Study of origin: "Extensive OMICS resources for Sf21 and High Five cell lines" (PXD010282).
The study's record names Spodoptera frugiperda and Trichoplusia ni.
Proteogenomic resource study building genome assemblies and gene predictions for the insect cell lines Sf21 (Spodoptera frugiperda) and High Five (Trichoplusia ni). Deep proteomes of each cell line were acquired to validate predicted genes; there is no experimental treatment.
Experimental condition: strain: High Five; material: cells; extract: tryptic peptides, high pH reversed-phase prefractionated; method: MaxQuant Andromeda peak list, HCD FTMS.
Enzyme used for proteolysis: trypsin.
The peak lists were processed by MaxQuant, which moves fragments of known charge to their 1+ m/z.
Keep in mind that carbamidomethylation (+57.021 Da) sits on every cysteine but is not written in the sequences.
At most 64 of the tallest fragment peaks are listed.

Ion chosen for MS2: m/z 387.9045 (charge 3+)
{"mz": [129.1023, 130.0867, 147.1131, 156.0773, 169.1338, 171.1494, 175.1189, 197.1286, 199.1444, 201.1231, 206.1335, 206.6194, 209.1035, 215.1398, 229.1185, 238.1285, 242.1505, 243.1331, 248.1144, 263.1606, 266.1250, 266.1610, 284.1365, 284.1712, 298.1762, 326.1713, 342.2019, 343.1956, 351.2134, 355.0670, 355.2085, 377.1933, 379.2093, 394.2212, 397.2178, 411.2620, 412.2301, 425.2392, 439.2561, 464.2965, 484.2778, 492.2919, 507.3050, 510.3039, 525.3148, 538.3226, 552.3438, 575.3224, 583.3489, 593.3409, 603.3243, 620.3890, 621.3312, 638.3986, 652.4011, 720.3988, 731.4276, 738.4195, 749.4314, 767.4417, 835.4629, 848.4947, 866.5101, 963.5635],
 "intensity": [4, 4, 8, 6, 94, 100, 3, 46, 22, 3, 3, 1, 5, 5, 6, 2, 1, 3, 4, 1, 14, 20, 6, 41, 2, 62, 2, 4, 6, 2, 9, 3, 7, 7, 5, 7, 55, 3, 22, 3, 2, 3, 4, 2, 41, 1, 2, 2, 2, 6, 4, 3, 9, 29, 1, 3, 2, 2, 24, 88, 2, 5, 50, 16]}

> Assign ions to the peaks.
ion	m/z
y1-H2O	129.1023
y1-NH3	130.0867
y1	147.1131
int VP-CO	169.1338
a2	171.1494
int VP	197.1286
b2	199.1444
int VE-CO	201.1231
y4++	206.6194
int AH	209.1035
int EI-CO	215.1398
int VE	229.1185
int LGA	242.1505
int EI	243.1331
y5++	263.1606
int GAH	266.1250
y2-H2O	266.1610
y2	284.1712
int PVE	326.1713
int VEI	342.2019
y3	355.2085
int LGAH	379.2093
y4-H2O	394.2212
y4	412.2301
int VPVE	425.2392
int PVEI	439.2561
y5	525.3148
int PVEIL	552.3438
y6	638.3986
y7-H2O	749.4314
y7	767.4417
y8-H2O	848.4947
y8	866.5101
y9	963.5635

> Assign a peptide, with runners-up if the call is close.
VVPVEILGAHK
P(correct): 99%